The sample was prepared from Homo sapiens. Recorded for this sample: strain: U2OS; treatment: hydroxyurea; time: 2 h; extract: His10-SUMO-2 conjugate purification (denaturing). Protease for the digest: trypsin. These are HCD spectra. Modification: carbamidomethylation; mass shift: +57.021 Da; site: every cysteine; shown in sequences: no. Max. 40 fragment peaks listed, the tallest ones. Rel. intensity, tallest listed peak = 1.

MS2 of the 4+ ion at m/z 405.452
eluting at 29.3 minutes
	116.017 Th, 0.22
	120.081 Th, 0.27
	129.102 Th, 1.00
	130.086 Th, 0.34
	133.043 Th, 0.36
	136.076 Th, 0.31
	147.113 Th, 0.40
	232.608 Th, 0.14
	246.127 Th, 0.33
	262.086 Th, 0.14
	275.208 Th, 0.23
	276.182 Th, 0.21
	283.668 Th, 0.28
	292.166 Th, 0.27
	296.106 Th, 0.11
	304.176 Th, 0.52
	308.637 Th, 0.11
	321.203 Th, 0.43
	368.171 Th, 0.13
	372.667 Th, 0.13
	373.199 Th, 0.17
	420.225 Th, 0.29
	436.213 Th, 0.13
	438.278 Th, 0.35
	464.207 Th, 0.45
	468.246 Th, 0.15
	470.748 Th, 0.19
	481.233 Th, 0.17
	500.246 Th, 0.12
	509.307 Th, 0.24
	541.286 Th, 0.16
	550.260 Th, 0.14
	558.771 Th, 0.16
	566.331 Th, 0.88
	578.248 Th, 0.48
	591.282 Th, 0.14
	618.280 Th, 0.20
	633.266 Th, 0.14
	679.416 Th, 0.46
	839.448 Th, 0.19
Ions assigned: [(147.113, "y(1)"), (275.208, "y(2)"), (509.307, "y(4)"), (566.331, "y(5)"), (283.668, "y(5)++"), (679.416, "y(6)"), (839.448, "y(7)"), (420.225, "y(7)++"), (470.748, "y(8)++"), (304.176, "b(2)"), (464.207, "b(3)"), (232.608, "b(3)++"), (578.248, "b(4)"), (129.102, "y(1)-H2O"), (130.086, "y(1)-NH3"), (276.182, "a(2)"), (436.213, "a(3)"), (262.086, "int TC"), (292.166, "int YK"), (120.081, "immonium F"), (133.043, "immonium C(cam)"), (136.076, "immonium Y")]
Suggested sequence: RFCNTTCLGAYKK
Probability correct: 0.99
PTMs: only the fixed ones | Molecular formula: C69H111N21O20S2 | Theoretical neutral mass: 1617.7756 Da | Intensity explained: 70% | Cleavages seen: 10 of 12 | Taxon: Homo sapiens | Order not shown by the fragments: R1-F2, A10-Y11